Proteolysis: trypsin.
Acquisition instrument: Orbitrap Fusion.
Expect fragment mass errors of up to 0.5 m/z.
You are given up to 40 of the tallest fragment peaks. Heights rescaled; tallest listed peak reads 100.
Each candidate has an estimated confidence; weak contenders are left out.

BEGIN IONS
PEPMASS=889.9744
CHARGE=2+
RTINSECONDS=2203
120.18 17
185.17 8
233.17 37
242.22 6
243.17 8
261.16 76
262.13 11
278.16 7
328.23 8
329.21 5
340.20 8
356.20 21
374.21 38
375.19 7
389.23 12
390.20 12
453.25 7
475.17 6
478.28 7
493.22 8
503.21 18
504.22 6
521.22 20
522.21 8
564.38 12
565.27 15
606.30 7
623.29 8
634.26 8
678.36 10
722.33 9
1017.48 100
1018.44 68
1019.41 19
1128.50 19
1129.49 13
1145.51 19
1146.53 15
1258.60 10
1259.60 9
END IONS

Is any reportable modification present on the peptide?
None.

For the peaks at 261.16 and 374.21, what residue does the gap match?
With a residue mass of 113.08, leucine or isoleucine (L/I) matches the gap of 113.05.

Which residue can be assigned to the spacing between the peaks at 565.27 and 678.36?
A residue mass of 113.08, that of leucine or isoleucine (L/I), matches the observed gap of 113.09.

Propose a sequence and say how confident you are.
EMIFLQPEILSTVMK, firm

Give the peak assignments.
y2: 278.16
y4: 478.28
y5: 565.27
y6: 678.36
y9: 1017.48
y10: 1145.51
y11: 1258.60
b2: 261.16
b3: 374.21
b4: 521.22
b5: 634.26
y10-NH3: 1128.50
y10-H2O²⁺: 564.38
b2-H2O: 243.17
b3-H2O: 356.20
b4-H2O: 503.21
a2: 233.17
a4: 493.22
a5: 606.30
imm(F): 120.18
b3 isotope: 375.19
b4-H2O isotope: 504.22
b4 isotope: 522.21
y9 isotope: 1018.44
y10-NH3 isotope: 1129.49
y10 isotope: 1146.53
y11 isotope: 1259.60

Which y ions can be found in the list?
y2, y4, y5, y6, y9, y10 and y11.